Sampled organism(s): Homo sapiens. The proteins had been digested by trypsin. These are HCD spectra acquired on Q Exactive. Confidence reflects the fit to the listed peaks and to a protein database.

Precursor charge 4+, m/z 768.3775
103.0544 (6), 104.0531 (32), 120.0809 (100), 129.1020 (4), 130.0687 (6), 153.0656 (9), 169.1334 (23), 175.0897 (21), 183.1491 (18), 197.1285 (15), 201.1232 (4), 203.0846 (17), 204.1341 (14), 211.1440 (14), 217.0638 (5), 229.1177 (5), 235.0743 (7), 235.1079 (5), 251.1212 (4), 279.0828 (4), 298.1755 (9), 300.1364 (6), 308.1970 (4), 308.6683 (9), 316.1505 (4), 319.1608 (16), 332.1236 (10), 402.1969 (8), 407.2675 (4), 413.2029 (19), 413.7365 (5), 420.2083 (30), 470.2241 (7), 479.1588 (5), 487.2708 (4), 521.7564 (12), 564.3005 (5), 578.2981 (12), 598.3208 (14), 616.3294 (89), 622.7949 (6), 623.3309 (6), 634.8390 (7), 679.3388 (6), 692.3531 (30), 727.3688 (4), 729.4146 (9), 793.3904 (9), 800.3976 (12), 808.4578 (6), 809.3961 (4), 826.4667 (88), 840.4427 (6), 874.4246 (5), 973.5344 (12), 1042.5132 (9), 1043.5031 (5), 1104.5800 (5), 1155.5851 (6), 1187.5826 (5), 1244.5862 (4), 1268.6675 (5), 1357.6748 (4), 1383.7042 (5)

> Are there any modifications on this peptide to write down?
Yes, namely oxidation on M18 and deamidation on N26.

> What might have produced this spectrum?
MAPVGTDKELSDLLDFSM[Oxidation]MFPLPVTN[Deamidated]GK (probable, 90%) / MAPVGTDKELSDLLDFSMM[Oxidation]FPLPVTN[Deamidated]GK (outside chance, 5%)

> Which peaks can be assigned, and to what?
immonium M = 104.0531, immonium F = 120.0809, y1-H2O = 129.1020, int. PV-CO = 169.1334, a2 = 175.0897, int. PL-CO = 183.1491, int. PV = 197.1285, int. LS = 201.1232, b2 = 203.0846, y2 = 204.1341, int. PL = 211.1440, int. SM[Oxidation]-H2O = 217.0638, int. DL = 229.1177, int. SM[Oxidation] = 235.0743, int. FS = 235.1079, int. M[Oxidation]M = 279.0828, int. PVT = 298.1755, b3 = 300.1364, int. PLP = 308.1970, y6(2+) = 308.6683, int. LSD = 316.1505, y3 = 319.1608, y4-H2O = 402.1969, int. PLPV = 407.2675, int. PVTN[Deamidated] = 413.2029, y8(2+) = 413.7365, y4 = 420.2083, int. PVGTD = 470.2241, y9(2+) = 487.2708, y6-H2O = 598.3208, y6 = 616.3294, b12(2+) = 622.7949, b13(2+) = 679.3388, b14-NH3(2+) = 727.3688, y7 = 729.4146, b15(2+) = 793.3904, b8 = 800.3976, y8-H2O = 808.4578, y8 = 826.4667, y9 = 973.5344, b10 = 1042.5132, y10 = 1104.5800, b12 = 1244.5862, b13 = 1357.6748

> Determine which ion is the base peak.
What appears at m/z 120.0809 is immonium F, namely the immonium ion of phenylalanine.

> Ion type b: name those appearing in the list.
b2, b3, b8, b10, b12, b13 and b15.

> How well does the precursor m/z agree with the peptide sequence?
Computed m/z 768.3760, giving +2.0 ppm error.

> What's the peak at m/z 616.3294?
The signal at m/z 616.3294 is annotated y6: the last 6 residues (PVTNGK), charge 1+.